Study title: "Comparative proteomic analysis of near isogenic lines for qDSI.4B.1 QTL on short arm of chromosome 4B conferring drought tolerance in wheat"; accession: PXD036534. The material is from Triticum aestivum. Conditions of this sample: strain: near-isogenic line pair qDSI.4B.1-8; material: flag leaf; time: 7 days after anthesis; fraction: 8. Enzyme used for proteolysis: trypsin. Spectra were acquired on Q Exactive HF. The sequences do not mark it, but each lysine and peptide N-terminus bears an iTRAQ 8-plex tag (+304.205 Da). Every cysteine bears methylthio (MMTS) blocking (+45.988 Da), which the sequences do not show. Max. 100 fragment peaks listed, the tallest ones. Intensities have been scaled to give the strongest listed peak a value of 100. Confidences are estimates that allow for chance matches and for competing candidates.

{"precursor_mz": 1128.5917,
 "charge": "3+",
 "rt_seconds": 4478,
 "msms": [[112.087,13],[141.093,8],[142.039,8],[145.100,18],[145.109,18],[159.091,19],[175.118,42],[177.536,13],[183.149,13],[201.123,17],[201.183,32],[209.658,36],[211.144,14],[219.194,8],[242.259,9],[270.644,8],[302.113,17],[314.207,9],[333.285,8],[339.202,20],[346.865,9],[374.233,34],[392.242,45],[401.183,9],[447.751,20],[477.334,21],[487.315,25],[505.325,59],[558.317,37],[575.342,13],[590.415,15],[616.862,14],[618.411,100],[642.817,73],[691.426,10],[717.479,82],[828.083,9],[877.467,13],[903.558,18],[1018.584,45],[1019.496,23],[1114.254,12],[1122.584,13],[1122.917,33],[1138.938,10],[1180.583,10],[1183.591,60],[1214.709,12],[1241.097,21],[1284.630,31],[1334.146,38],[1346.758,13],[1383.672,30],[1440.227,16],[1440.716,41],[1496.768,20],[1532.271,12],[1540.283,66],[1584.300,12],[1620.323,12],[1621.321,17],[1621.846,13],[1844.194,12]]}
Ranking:
1) SLLVWDLTNPIQATQDSSSEYGVPFRR, good, 90%
Elemental formula: C144[13C]7H235N40[15N]O47
Intensity explained: 69%
Bond coverage: 11 of 26
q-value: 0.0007
Residues whose order the peaks leave open: L7-N9, P10-D16, S17-E20, Y21-V23, P24-R26
What each peak is:
* 112.087 = immonium R-NH3
* 159.091 = immonium W
* 175.118 = y1+
* 183.149 = int. PI-CO
* 211.144 = int. PI
* 302.113 = int. WD
* 339.202 = int. PIQ
* 392.242 = b1+
* 401.183 = int. VWD
* 447.751 = y7++
* 477.334 = a2+
* 487.315 = b2-H2O+
* 505.325 = b2+
* 558.317 = y4-NH3+
* 575.342 = y4+
* 590.415 = a3+
* 618.411 = b3+
* 642.817 = y11++
* 717.479 = b4+
* 877.467 = y7-NH3+
* 903.558 = b5+
* 1018.584 = b6+
* 1019.496 = y18++
* 1122.584 = precursor-H2O+++
* 1122.917 = precursor-NH3+++
* 1180.583 = y10-NH3+
* 1183.591 = y21++
* 1214.709 = b8-H2O+
* 1241.097 = y22++
* 1284.630 = y11+
* 1334.146 = y23++
* 1346.758 = b9+
* 1383.672 = y24++
* 1440.227 = y25++
* 1496.768 = y26++